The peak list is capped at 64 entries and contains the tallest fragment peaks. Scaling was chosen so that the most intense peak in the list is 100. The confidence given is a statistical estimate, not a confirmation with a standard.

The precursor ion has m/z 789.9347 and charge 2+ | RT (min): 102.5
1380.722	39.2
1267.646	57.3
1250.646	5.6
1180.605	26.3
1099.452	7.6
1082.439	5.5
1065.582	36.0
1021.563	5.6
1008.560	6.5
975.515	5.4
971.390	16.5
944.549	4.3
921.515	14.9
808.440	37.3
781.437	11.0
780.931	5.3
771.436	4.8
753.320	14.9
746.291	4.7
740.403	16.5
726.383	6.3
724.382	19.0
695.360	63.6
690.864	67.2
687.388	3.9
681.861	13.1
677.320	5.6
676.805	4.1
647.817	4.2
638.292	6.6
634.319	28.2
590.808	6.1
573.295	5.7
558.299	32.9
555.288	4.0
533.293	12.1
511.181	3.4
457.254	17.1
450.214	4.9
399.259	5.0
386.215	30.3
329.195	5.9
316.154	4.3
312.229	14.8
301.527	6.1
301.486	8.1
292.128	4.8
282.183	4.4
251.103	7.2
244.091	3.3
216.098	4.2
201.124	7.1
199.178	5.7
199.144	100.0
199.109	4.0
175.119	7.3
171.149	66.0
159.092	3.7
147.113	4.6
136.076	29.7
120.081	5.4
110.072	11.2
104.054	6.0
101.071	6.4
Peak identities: [(199.144, "b2+"), (690.864, "y14++"), (171.149, "a2+"), (695.360, "y7+"), (1267.646, "y13+"), (1380.722, "y14+"), (808.440, "y8+"), (1065.582, "y11+"), (558.299, "y6+"), (386.215, "y4+"), (634.319, "y13++"), (1180.605, "y12+"), (457.254, "y5+"), (740.403, "y15++"), (921.515, "y9+"), (312.229, "b3+"), (681.861, "y14-H2O++"), (533.293, "y11++"), (110.072, "Imm-H"), (175.119, "y1+"), (201.124, "LS internal"), (1008.560, "y10+"), (590.808, "y12++"), (329.195, "y3+"), (1021.563, "b10+"), (780.931, "prec-H2O++"), (399.259, "b4+"), (771.436, "b8+")]
Candidate: VVLSDGSLLHTAGPGR, probability 0.99
Molecular formula: C68H115N21O22
Theoretical neutral mass: 1577.8526 Da
Error: +1.5 ppm
Explained intensity: 75%
Bonds covered: 14 of 15
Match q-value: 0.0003
Protein: D-lactate dehydrogenase (cytochrome) (LDHD, A0A8V1ABV3)
Position in protein: 203-218
Order taken from the database: P14-G15

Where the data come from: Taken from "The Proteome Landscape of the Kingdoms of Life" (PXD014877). Automated in-StageTip (PreOmics iST) lysis, reduction and alkylation at 95 °C, trypsin/LysC digestion; eukaryotic peptides fractionated into 8 high-pH reversed-phase fractions; nanoLC on uPAC micropillar columns, label-free DDA on Q Exactive HF-X. Sample conditions: organism: Gallus gallus; fraction: high-pH fraction 7. Enzymatic digestion was performed using trypsin. Acquired with HCD fragmentation.